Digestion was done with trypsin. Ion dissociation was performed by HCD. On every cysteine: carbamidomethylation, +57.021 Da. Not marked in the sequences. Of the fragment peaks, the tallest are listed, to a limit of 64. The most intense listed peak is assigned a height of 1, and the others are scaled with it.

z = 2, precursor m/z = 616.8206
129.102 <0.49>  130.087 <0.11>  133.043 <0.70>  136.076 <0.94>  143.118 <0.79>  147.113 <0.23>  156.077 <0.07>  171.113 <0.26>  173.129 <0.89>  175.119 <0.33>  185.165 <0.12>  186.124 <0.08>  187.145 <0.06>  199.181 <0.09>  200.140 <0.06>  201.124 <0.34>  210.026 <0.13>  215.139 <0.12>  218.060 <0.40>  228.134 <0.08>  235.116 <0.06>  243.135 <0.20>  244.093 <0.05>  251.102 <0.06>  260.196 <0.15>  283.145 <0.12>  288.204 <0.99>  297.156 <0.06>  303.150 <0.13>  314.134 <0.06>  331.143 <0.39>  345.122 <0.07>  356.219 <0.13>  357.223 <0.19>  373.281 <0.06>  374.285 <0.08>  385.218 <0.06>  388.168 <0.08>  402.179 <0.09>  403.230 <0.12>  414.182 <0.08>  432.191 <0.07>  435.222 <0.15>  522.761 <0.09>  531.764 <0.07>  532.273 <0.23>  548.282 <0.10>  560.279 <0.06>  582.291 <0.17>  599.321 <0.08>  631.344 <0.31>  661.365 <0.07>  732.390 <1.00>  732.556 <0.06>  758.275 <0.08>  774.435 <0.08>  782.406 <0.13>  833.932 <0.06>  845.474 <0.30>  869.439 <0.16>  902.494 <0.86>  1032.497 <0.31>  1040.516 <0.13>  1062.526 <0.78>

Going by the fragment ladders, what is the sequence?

The uncharged mass of the precursor at m/z 616.8206 (2+) is 1231.627 Da.

The y series goes from the C-terminus, and its starting value is water plus a proton (19.018):
y1 175.119: +156.101 = R
y2 288.204: +113.085 = L/I
y3 403.230: +115.026 = D
y4 532.273: +129.043 = E
y5 631.344: +99.071 = V
y6 732.390: +101.046 = T
y7 845.474: +113.084 = L/I
y8 902.494: +57.020 = G
y9 1062.526: +160.032 = C(+57.02)
Delta mass, final y ion to intact peptide (MH+): 170.11 = perhaps A + V, or G + L/I (order unknown)

b series | from N-terminus | start H+ (1.007):
b2 171.113: +170.106 = perhaps A + V, or G + L/I (order unknown)
b3 331.143: +160.030 = C(+57.02)
b4 388.168: +57.025 = G

Together the steps give [gap 170.106]CGLTVEDLR, with each open stretch written as its mass. Any L could be I.

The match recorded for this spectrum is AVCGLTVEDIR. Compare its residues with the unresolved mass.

170.106: AV, 170.106 by calculation
Its calculated mass is 1231.623 Da, and the precursor gives 1231.627.

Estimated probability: 99%
Peak labels: 133.043 [Imm-C(cam)], 143.118 [a2], 171.113 [b2], 175.119 [y1], 187.145 [int. LT-CO], 215.139 [int. LT], 218.060 [int. CG], 288.204 [y2], 303.150 [a3], 331.143 [b3], 385.218 [y3-H2O], 388.168 [b4], 403.230 [y3], 432.191 [int. CGLT], 522.761 [y9-H2O^2], 531.764 [y9^2], 532.273 [y4], 631.344 [y5], 732.390 [y6], 845.474 [y7], 902.494 [y8], 1040.516 [b10-H2O], 1062.526 [y9]
Another precursor seems to contribute: TVYSSIFSNSK, charge 2, m/z 616.81; its peaks: 147.113 [y1], 201.124 [b2], 435.222 [y4], 582.291 [y5], 782.406 [y7], 869.439 [y8], 1032.497 [y9]